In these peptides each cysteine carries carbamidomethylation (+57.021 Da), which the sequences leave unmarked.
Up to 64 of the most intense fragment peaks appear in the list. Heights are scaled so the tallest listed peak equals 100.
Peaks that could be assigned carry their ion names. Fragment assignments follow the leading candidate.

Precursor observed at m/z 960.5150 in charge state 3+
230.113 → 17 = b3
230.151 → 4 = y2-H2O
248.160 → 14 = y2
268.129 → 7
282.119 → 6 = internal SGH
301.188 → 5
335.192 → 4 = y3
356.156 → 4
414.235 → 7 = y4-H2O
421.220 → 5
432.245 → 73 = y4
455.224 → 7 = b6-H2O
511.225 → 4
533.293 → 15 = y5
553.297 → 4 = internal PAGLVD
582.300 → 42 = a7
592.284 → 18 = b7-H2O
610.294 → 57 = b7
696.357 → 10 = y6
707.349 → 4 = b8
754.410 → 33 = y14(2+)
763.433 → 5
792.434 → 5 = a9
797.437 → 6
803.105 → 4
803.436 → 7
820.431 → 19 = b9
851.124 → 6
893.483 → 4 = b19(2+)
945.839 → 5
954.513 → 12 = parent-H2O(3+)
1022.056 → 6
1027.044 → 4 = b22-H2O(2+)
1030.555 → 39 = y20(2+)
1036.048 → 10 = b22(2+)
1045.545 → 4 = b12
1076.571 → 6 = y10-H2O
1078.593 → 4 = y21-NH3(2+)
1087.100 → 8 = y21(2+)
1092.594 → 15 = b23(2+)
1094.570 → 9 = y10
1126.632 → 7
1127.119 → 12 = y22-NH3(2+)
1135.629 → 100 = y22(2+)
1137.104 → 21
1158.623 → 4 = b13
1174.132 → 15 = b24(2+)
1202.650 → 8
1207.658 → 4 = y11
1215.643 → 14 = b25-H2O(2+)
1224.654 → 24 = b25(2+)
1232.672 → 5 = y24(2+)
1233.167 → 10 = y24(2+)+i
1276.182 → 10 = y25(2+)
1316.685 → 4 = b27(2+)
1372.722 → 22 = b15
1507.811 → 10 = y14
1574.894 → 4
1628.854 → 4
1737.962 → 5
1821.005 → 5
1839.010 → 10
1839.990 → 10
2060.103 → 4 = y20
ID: TGAVSGHPLPAGLVDGSRLPSTIYTPSTK
Conf.: very high, 99%
Also possible: none
PTMs: none
Molecular formula: C127H207N35O41
Intensity explained: 83%
Bonds covered: 17 of 28
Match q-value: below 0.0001
Taxon: Frankia alni
Neutral mass: 2878.523 Da

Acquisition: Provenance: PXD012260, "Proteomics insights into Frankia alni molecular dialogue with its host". The sample was sourced from Frankia alni ACN14a. Sample conditions: strain: ACN14a. The sample was digested using trypsin. The instrument in this experiment was Q Exactive.